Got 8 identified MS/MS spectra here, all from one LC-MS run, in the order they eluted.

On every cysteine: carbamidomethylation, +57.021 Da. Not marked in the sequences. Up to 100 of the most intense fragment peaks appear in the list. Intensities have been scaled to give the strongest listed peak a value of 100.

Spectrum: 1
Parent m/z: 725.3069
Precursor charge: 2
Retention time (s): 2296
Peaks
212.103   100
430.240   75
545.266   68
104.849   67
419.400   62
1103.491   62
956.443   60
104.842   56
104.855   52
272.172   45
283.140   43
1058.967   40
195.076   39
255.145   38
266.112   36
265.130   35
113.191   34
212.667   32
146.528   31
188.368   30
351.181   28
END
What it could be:
  NPAM(+15.99)QEM(+15.99)ADSAPR [high]
From protein: Histidine--tRNA ligase (hisS, Q7WHN1)
Neutral mass: 1448.599 Da
Marked peaks:
b2: 212.103
y4: 430.240
y5: 545.266
y9-CH4SO: 956.443
y2: 272.172
b3: 283.140
b2-NH3: 195.076
a3: 255.145
b3-NH3: 266.112
b3-H2O: 265.130

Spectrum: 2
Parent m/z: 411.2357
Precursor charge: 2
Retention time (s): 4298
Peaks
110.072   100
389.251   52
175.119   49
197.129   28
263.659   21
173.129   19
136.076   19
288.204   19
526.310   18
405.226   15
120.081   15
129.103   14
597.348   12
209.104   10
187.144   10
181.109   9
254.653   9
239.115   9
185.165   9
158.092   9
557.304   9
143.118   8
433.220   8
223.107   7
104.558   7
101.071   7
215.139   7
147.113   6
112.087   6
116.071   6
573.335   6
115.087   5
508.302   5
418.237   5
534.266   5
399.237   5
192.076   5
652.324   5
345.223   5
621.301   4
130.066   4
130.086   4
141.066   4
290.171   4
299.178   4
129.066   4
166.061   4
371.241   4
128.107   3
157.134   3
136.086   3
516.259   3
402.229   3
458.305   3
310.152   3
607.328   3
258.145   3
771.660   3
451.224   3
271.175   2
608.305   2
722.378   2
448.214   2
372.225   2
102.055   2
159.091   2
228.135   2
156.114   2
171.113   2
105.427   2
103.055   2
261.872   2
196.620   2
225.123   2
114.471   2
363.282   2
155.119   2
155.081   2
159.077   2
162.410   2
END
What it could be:
  (-17.03)-QLAHTLR [very high]
From protein: Winged helix DNA-binding domain protein (L490_2795, A0ABR4RJR9)
Neutral mass: 820.457 Da
Marked peaks:
imm H: 110.072
y3: 389.251
y1: 175.119
a2: 197.129
y4²⁺: 263.659
y2: 288.204
y4: 526.310
a4: 405.226
y5: 597.348
int. AH: 209.104
int. TL-CO: 187.144
int. AH-CO: 181.109
y4-H2O²⁺: 254.653
int. HT: 239.115
y1-NH3: 158.092
b4: 433.220
imm Q: 101.071
int. TL: 215.139
imm R-NH3: 112.087
y4-H2O: 508.302
b5: 534.266
y5-H2O²⁺: 290.171
y5²⁺: 299.178
y3-H2O: 371.241
b5-H2O: 516.259
parent-H2O²⁺: 402.229
int. AHT: 310.152
y2-NH3: 271.175
y3-NH3: 372.225
b2: 225.123

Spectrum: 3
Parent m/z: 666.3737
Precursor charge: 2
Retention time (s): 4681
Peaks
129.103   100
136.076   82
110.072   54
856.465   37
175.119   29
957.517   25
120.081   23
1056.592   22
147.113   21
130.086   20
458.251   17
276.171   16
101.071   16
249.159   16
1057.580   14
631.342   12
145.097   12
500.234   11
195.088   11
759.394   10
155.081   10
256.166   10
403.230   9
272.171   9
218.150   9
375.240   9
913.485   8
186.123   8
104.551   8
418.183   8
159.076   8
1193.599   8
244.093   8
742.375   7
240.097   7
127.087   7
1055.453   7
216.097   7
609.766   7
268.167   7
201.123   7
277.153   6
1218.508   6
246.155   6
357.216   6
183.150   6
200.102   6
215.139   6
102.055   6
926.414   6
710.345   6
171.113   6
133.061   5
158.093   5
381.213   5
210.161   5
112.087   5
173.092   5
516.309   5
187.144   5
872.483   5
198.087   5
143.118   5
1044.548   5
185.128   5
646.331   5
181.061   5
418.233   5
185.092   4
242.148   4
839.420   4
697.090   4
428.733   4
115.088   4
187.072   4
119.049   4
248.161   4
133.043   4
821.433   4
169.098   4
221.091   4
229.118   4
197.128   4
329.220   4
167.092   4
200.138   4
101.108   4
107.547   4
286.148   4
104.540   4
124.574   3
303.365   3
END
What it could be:
  FKVTPLNTQQR [very high]
From protein: General L-amino acid-binding periplasmic protein AapJ (aapJ_2, A0ABR4RI95)
Neutral mass: 1330.733 Da
Marked peaks:
y7: 856.465
y1: 175.119
y8: 957.517
imm F: 120.081
y9: 1056.592
b2: 276.171
imm Q: 101.071
b3: 375.240
y6-NH3: 742.375
y1-NH3: 158.093
imm R-NH3: 112.087
y5: 646.331
y7²⁺: 428.733
imm K: 101.108
y2-NH3: 286.148

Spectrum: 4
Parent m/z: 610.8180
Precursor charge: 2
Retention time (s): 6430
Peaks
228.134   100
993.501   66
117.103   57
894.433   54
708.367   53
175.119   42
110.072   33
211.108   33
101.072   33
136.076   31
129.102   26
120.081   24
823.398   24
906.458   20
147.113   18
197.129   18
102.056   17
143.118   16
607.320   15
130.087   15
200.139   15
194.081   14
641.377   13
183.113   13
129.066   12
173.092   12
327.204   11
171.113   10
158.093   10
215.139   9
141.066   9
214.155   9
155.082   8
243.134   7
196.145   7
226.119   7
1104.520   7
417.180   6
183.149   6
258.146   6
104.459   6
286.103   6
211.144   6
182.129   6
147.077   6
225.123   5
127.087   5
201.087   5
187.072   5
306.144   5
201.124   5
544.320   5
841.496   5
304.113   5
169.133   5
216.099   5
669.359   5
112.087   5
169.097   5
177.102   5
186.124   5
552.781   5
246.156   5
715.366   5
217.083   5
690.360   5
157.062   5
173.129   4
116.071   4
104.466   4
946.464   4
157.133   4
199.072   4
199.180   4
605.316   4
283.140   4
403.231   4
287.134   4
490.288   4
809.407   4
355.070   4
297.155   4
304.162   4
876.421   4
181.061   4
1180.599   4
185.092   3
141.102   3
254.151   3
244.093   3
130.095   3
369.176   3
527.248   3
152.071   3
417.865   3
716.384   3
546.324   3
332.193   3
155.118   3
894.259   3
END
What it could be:
  VQVADTGFVER [very high]
From protein: Phenylacetate-coenzyme A ligase (paaF, A0ABR4RB17)
Neutral mass: 1219.621 Da
Marked peaks:
b2: 228.134
y9: 993.501
y8: 894.433
y6: 708.367
y1: 175.119
b2-NH3: 211.108
imm Q: 101.072
imm F: 120.081
y7: 823.398
imm E: 102.056
int. VA-CO: 143.118
y5: 607.320
a2: 200.139
b3: 327.204
int. VA: 171.113
y1-NH3: 158.093
int. AD: 187.072
int. TGF: 306.144
imm R-NH3: 112.087
int. DT: 217.083
y6-H2O: 690.360
int. DT-H2O: 199.072
y3: 403.231
y2-NH3: 287.134
y2: 304.162
y8-H2O: 876.421

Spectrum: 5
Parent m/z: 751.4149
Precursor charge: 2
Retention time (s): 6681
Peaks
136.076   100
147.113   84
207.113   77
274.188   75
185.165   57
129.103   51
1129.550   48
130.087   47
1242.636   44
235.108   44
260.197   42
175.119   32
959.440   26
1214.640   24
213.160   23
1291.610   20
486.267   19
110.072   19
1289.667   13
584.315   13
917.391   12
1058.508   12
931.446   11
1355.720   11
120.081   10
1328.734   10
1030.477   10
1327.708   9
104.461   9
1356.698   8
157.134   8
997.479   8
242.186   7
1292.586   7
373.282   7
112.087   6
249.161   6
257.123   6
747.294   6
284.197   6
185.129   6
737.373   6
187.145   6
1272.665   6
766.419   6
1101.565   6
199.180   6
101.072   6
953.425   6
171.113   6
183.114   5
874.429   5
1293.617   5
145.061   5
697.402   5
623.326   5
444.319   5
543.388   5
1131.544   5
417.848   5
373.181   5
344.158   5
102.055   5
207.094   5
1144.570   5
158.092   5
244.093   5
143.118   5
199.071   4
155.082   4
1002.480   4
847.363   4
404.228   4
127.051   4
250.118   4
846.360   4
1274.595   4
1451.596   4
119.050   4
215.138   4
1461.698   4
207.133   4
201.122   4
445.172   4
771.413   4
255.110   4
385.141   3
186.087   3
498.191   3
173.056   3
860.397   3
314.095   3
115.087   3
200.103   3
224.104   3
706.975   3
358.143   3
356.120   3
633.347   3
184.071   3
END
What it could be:
  VIGSDDRTDVALIK [high]
From protein: Probable periplasmic serine endoprotease DegP-like (L490_3525, A0ABR4RIB8)
Neutral mass: 1500.815 Da
Marked peaks:
y1: 147.113
a2: 185.165
y1-H2O: 129.103
b11: 1129.550
y1-NH3: 130.087
b12: 1242.636
y2: 260.197
b9: 959.440
y11-H2O: 1214.640
b2: 213.160
y12: 1289.667
b10: 1058.508
a9: 931.446
b13: 1355.720
a3: 242.186
y3: 373.282
imm R-NH3: 112.087
int. VAL: 284.197
y4: 444.319
y5: 543.388
int. DRT: 373.181

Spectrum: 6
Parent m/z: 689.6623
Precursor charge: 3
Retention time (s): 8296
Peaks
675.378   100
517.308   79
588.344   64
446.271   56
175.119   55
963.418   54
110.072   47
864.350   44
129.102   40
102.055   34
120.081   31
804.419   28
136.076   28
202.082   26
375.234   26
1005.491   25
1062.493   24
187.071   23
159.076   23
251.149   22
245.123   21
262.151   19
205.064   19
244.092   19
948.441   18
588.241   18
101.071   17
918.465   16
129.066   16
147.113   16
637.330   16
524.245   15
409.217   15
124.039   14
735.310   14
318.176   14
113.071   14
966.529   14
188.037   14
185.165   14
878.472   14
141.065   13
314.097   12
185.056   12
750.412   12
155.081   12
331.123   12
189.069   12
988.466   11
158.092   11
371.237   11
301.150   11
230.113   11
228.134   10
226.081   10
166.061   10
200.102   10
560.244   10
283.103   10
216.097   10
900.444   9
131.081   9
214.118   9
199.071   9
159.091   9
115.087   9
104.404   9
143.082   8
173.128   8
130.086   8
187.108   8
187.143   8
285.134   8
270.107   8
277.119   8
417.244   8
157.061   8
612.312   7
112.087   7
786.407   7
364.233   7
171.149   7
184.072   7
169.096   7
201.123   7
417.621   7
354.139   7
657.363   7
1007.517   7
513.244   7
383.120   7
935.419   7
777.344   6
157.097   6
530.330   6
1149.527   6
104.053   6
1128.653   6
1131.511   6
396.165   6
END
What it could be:
  GETYHFEVVSNESAAAISR [very high]
From protein: 6,7-dimethyl-8-ribityllumazine synthase (ribH, Q7WNT3)
Neutral mass: 2065.965 Da
Marked peaks:
y7: 675.378
y5: 517.308
y6: 588.344
y4: 446.271
y1: 175.119
b8: 963.418
imm H: 110.072
b7: 864.350
imm E: 102.055
imm F: 120.081
y8: 804.419
imm Y: 136.076
int. SN: 202.082
y3: 375.234
y10: 1005.491
b9: 1062.493
b2: 187.071
a2: 159.076
y2-NH3: 245.123
y2: 262.151
int. NE: 244.092
b5: 588.241
y9: 918.465
b6: 735.310
int. SNE: 331.123
y10-NH3: 988.466
y1-NH3: 158.092
int. VSN: 301.150
int. SAA: 230.113
int. NE-H2O: 226.081
a5: 560.244
int. NE-CO: 216.097
y9-H2O: 900.444
int. AAA: 214.118
int. AA-CO: 115.087
int. AA: 143.082
int. IS-CO: 173.128
int. VS: 187.108
int. HF: 285.134
b3-H2O: 270.107
int. FE: 277.119
imm R-NH3: 112.087
y8-H2O: 786.407
int. SN-H2O: 184.072
int. VS-H2O: 169.096
int. IS: 201.123
y7-H2O: 657.363
int. HFEV: 513.244
a8: 935.419
b10: 1149.527
b10-H2O: 1131.511

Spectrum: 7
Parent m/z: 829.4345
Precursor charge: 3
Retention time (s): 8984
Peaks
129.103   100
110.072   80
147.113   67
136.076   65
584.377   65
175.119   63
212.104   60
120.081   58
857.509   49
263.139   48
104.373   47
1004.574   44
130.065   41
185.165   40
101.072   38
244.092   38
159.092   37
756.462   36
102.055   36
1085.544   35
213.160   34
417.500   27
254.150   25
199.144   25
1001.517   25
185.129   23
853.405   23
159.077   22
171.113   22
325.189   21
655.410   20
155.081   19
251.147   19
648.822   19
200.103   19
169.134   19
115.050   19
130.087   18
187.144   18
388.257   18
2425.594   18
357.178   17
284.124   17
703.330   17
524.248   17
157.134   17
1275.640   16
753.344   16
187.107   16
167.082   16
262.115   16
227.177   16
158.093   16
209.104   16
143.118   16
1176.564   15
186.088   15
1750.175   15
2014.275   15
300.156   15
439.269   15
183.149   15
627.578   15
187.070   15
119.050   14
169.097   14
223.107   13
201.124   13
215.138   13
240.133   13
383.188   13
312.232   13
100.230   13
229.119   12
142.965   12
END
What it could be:
  IVAHAQHAQEPNWFTTAPVGALK [high]
From protein: Acetyl-CoA C-acyltransferase (L490_4778, A0ABR4RIR6)
Neutral mass: 2485.282 Da
Marked peaks:
y1-H2O: 129.103
imm H: 110.072
y1: 147.113
y6: 584.377
imm F: 120.081
y9: 857.509
y10: 1004.574
a2: 185.165
imm Q: 101.072
imm W: 159.092
y8: 756.462
imm E: 102.055
b10: 1085.544
b2: 213.160
int. PVG: 254.150
int. APVG: 325.189
y7: 655.410
b12²⁺: 648.822
y1-NH3: 130.087
y4: 388.257

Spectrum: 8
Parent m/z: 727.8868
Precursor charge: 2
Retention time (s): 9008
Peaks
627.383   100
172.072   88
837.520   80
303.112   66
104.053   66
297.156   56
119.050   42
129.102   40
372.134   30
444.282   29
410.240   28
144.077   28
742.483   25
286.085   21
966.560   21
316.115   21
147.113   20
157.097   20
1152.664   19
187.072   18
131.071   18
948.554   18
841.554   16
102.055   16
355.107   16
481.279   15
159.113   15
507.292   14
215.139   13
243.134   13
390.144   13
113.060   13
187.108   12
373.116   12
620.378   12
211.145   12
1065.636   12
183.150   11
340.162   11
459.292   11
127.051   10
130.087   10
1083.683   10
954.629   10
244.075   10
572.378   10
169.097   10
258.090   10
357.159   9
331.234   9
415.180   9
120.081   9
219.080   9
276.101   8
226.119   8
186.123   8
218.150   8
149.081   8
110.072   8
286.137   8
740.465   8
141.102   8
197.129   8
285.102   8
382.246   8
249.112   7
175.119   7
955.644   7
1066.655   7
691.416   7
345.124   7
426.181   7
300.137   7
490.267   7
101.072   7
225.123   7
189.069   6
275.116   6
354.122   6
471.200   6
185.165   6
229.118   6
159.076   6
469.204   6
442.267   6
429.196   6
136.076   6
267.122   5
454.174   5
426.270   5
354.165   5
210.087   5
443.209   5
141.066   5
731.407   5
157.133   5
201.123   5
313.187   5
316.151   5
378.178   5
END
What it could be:
  NGMSVEPLPAQLAK [very high]
From protein: ABC transporter, substrate-binding protein, family 7 (L490_2798, A0ABR4RKG5)
Neutral mass: 1453.759 Da
Marked peaks:
y6: 627.383
b2: 172.072
y8: 837.520
b3: 303.112
imm M: 104.053
int. PAQ: 297.156
y1-H2O: 129.102
b4-H2O: 372.134
int. LPAQ: 410.240
a2: 144.077
b3-NH3: 286.085
y9: 966.560
y1: 147.113
y11: 1152.664
y9-H2O: 948.554
imm E: 102.055
int. PAQLA: 481.279
int. SV-CO: 159.113
int. PLPAQ: 507.292
b4: 390.144
int. SV: 187.108
b4-NH3: 373.116
int. PLPAQL: 620.378
int. PL: 211.145
y10: 1065.636
int. PL-CO: 183.150
y4: 459.292
y1-NH3: 130.087
int. PA: 169.097
int. GMS-H2O: 258.090
y3: 331.234
int. MS: 219.080
int. GMS: 276.101
y2: 218.150
y7: 740.465
int. PA-CO: 141.102
b3-H2O: 285.102
imm Q: 101.072
int. GM: 189.069
a3: 275.116
b5-H2O: 471.200
int. VE: 229.118
y4-NH3: 442.267
y2-NH3: 201.123
int. AQL: 313.187
int. SVE: 316.151

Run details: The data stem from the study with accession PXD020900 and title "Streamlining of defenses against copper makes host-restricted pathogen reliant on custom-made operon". Organism of origin: Bordetella bronchiseptica. Recorded for this sample: material: cells; medium: Stainer-Scholte medium. The sample was digested using trypsin. The peptides were measured on Q Exactive.